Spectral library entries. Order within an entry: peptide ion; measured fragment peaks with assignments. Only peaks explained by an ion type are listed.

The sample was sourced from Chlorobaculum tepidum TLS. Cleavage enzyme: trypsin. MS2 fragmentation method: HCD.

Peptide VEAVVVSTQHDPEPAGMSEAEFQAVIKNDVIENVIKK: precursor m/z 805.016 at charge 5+
199.144:18 internal VV, 201.087:19 internal EA, 201.123:67 a(2), 217.081:10 internal SE, 226.118:21 internal PAG, 227.102:10 internal PE, 229.118:100 b(2), 242.186:12 internal IK,
243.133:9 internal IE, 253.093:15 internal HD, 270.181:21 internal AVV, 275.208:24 y(2), 276.134:20 internal FQ, 282.145:12 b(3)-H2O, 300.155:83 b(3), 343.161:13 internal ENV,
371.229:21 a(4), 388.292:12 y(3), 399.224:31 b(4), 476.215:9 internal AEFQ, 498.292:16 b(5), 601.404:10 y(5), 730.444:19 y(6), 791.978:12 y(14)^2,
843.527:9 y(7), 942.597:9 y(8), 994.065:15 y(17)^2, 1029.581:22 y(18)^2, 1094.106:10 y(19)^2, 1137.618:29 y(20)^2, 1171.664:33 y(10), 1299.761:30 y(11),
1391.673:16 b(13), 1412.847:30 y(12), 1428.744:9 y(26)^2, 1511.912:14 y(13), 1582.958:14 y(14)
How sure: 0.99

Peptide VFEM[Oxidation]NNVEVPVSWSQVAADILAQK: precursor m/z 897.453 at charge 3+
257.161:27 y(2)-H2O, 258.145:40 y(2)-NH3, 266.150:44 internal PVS-H2O, 275.171:31 y(2), 284.160:53 internal PVS, 346.208:77 y(3), 357.177:24 internal VAAD, 371.193:41 internal AADI,
376.186:23 b(3), 459.292:48 y(4), 734.277:30 b(6)-NH3, 751.308:24 b(6), 758.440:37 y(7), 829.477:100 y(8), 833.349:22 b(7)-NH3, 850.377:36 b(7),
962.399:25 b(8)-NH3, 979.423:27 b(8), 1078.483:57 b(9), 1143.636:33 y(11), 1144.638:39 y(11) iso1
How sure: 0.99